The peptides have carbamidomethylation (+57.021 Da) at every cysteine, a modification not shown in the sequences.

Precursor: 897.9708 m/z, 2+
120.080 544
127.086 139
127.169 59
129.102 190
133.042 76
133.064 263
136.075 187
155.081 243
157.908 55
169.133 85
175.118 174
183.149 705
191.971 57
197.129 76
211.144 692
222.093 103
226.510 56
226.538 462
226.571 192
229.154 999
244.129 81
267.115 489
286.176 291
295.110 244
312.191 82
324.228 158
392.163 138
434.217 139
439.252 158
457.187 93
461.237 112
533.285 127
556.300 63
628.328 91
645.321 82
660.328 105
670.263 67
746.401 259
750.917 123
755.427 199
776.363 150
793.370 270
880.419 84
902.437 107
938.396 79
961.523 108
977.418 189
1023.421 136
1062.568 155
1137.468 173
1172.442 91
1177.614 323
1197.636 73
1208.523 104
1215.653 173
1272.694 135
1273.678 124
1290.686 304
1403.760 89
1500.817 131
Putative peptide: MYPLLDTSKPVTYGPL
Reliability: 0.99
Lower-ranked matches: -
Modifications: none
Molecular formula: C84H131N17O24S
Theoretical neutral mass: 1793.9274 Da
Precursor mass error: -0.2 ppm
Backbone bonds with an ion: 9 of 15
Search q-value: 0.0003
Taxon: Fervidobacterium changbaicum
Neutral mass: 1793.927 Da
Termini: one end was not made by the enzyme
What each peak is: y2 +PL at 229.15, y3 +G at 286.18, y7 at 746.40, y9 +SK at 961.52, y10 +T at 1062.57, y11 +D at 1177.61, y12 +L at 1290.69, y13 +L at 1403.76, y14 +P at 1500.82, y14^2 at 750.92, b2 +MY at 295.11, b3 +P at 392.16, y2-18 at 211.14, y12-18 at 1272.69, y12-17 at 1273.68, a2 at 267.12, internal-PLL at 324.23, internal-PLLD at 439.25, internal-PVTY at 461.24, imm Y at 136.08

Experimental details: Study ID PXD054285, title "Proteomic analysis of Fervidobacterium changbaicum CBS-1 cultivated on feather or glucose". The sample was prepared from Fervidobacterium changbaicum. Sample conditions: strain: CBS-1; genome: CP026721. Enzyme used for proteolysis: trypsin. Recorded on Orbitrap Exploris 480.